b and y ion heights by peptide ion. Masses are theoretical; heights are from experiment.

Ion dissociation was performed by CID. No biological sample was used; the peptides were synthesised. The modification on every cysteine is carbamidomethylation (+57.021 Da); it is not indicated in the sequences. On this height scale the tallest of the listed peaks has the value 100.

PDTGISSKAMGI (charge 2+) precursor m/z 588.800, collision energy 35
189.123, 8 = y2
213.087, 16 = b2
314.135, 16 = b3
320.164, 6 = y3
347.184, 1 = y7(2+)
371.156, 11 = b4
391.201, 4 = y4
393.703, 1 = b8(2+)
429.222, 7 = b9(2+)
432.236, 1 = y9(2+)
482.760, 8 = y10(2+)
484.240, 40 = b5
494.742, 9 = b10(2+)
519.296, 15 = y5
523.253, 38 = b11(2+)
540.274, 9 = y11(2+)
571.272, 63 = b6
606.328, 19 = y6
658.304, 7 = b7
693.360, 100 = y7
786.399, 12 = b8
806.444, 16 = y8
857.436, 17 = b9
863.466, 30 = y9
964.513, 41 = y10
988.477, 24 = b10
1045.498, 7 = b11
1079.540, 8 = y11

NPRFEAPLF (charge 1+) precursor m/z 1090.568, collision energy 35
368.204, 8 = b3
376.223, 4 = y3
447.260, 3 = y4
515.273, 6 = b4
644.315, 63 = b5
715.352, 30 = b6
723.371, 2 = y6
812.405, 2 = b7
879.472, 100 = y7
925.489, 50 = b8
976.525, 19 = y8

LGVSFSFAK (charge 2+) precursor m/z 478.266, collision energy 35
147.113, 1 = y1
171.113, 8 = b2
218.150, 4 = y2
270.181, 8 = b3
357.213, 5 = b4
365.218, 6 = y3
393.213, 13 = y7(2+)
421.724, 1 = y8(2+)
452.250, 12 = y4
504.282, 3 = b5
591.314, 7 = b6
599.319, 100 = y5
686.351, 72 = y6
738.382, 3 = b7
785.419, 32 = y7
809.419, 2 = b8
842.441, 26 = y8

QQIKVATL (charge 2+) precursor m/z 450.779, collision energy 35
233.150, 62 = y2
385.232, 50 = b7(2+)
403.255, 25 = y4
531.350, 100 = y5
644.434, 38 = y6
769.457, 25 = b7

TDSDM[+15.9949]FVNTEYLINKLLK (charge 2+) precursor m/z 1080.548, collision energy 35
373.281, 8 = y3
501.376, 8 = y4
615.419, 21 = y5
713.245, 8 = b6
728.503, 17 = y6
797.964, 8 = y13(2+)
812.313, 17 = b7
841.587, 29 = y7
871.482, 38 = y14(2+)
926.356, 8 = b8
928.995, 8 = y15(2+)
950.953, 17 = b16(2+)
972.511, 75 = y16(2+)
1004.650, 42 = y8
1007.496, 29 = b17(2+)
1027.404, 67 = b9
1030.024, 8 = y17(2+)
1133.693, 29 = y9
1156.446, 4 = b10
1234.741, 25 = y10
1319.510, 8 = b11
1348.783, 100 = y11
1432.594, 8 = b12
1447.852, 38 = y12
1545.678, 8 = b13
1594.920, 21 = y13
1900.900, 12 = b16

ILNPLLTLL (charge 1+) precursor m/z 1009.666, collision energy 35
438.271, 2 = b4
551.355, 6 = b5
664.439, 12 = b6
669.455, 9 = y6
765.487, 38 = b7
783.497, 4 = y7
878.571, 100 = b8
896.582, 4 = y8

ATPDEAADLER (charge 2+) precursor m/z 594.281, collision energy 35
304.162, 4 = y2
417.246, 4 = y3
508.238, 100 = y9(2+)
514.214, 6 = b5
532.273, 13 = y4
558.762, 6 = y10(2+)
585.251, 48 = b6
603.310, 15 = y5
656.289, 6 = b7
674.347, 13 = y6
771.316, 4 = b8
803.389, 8 = y7
884.400, 2 = b9
918.416, 4 = y8
1013.442, 4 = b10
1015.469, 40 = y9

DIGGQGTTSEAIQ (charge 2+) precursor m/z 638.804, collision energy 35
229.118, 1 = b2
260.160, 9 = y2
286.140, 2 = b3
331.198, 6 = y3
343.161, 1 = b4
460.240, 4 = y4
471.220, 6 = b5
528.241, 3 = b6
547.272, 11 = y5
629.289, 42 = b7
648.320, 8 = y6
730.337, 7 = b8
749.368, 3 = y7
806.389, 10 = y8
817.369, 5 = b9
934.448, 2 = y9
946.411, 17 = b10
991.469, 2 = y10
1017.448, 22 = b11
1048.491, 2 = y11
1130.532, 100 = b12